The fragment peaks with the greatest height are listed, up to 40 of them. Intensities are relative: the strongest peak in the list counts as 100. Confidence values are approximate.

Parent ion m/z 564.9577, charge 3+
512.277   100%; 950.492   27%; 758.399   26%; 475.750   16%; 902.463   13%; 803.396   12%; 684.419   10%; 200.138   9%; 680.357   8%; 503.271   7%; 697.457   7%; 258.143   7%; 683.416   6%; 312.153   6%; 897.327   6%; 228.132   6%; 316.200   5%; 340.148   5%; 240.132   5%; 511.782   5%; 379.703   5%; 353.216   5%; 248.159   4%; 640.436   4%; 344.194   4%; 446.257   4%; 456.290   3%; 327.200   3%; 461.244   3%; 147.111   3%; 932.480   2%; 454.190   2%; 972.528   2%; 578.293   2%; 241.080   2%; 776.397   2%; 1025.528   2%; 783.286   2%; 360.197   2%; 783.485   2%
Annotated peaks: none
Top candidate: not identified

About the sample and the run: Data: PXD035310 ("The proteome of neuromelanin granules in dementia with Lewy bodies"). Sample source (organism): Homo sapiens. The digest was prepared with trypsin. Mass spectrometer Orbitrap Fusion Lumos, fragmentation HCD.